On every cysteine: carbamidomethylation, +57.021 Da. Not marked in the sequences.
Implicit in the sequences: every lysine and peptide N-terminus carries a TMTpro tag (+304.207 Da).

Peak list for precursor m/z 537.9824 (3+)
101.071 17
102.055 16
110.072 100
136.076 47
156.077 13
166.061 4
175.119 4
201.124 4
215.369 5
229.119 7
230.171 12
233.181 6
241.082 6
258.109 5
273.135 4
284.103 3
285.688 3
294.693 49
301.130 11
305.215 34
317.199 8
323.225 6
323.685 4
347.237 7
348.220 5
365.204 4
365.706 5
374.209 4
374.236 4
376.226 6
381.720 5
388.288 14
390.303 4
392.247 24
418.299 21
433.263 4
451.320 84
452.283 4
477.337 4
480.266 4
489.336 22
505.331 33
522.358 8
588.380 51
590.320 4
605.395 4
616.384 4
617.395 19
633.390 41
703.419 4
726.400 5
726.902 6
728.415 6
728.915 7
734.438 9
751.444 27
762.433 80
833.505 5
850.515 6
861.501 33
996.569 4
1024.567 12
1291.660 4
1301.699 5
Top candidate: SLQEVYHK
P(correct): 99%
Modifications: only the fixed ones
Monoisotopic mass: 1610.9277 Da
Intensity explained: 74%
Bond coverage: 7 of 7
From protein: Proteasome subunit alpha type-5 (PSMA5, P28066)
Protein positions: 180-187
Taxon: Homo sapiens
Order taken from the database: none
Marked peaks:
101.071 17 Imm-Q
102.055 16 Imm-E
110.072 100 Imm-H
136.076 47 Imm-Y
156.077 13 none
166.061 4 none
175.119 4 none
201.124 4 internal-EV-28
215.369 5 none
229.119 7 internal-EV
230.171 12 none
233.181 6 none
241.082 6 none
258.109 5 internal-QE
273.135 4 internal-YH-28
284.103 3 none
285.688 3 none
294.693 49 y(2)^2
301.130 11 internal-YH
305.215 34 cleaved tag
317.199 8 none
323.225 6 none
323.685 4 none
347.237 7 none
348.220 5 none
365.204 4 none
365.706 5 none
374.209 4 none
374.236 4 none
376.226 6 y(3)^2
381.720 5 none
388.288 14 none
390.303 4 none
392.247 24 b(1)
418.299 21 none
433.263 4 none
451.320 84 y(1)
452.283 4 none
477.337 4 a(2)
480.266 4 none
489.336 22 none
505.331 33 b(2)
522.358 8 none
588.380 51 y(2)
590.320 4 none
605.395 4 a(3)
616.384 4 none
617.395 19 none
633.390 41 b(3)
703.419 4 none
726.400 5 none
726.902 6 none
728.415 6 none
728.915 7 none
734.438 9 a(4)
751.444 27 y(3)
762.433 80 b(4)
833.505 5 a(5)
850.515 6 y(4)
861.501 33 b(5)
996.569 4 a(6)
1024.567 12 b(6)
1291.660 4 none
1301.699 5 none

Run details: Species sampled: Homo sapiens. Sample details: material: cells; health: childhood B cell precursor acute lymphoblastic leukemia; extract: soluble protein after heat treatment; fraction: 55. Proteins were digested with trypsin. Fragmentation by HCD; spectra measured on Q Exactive HF.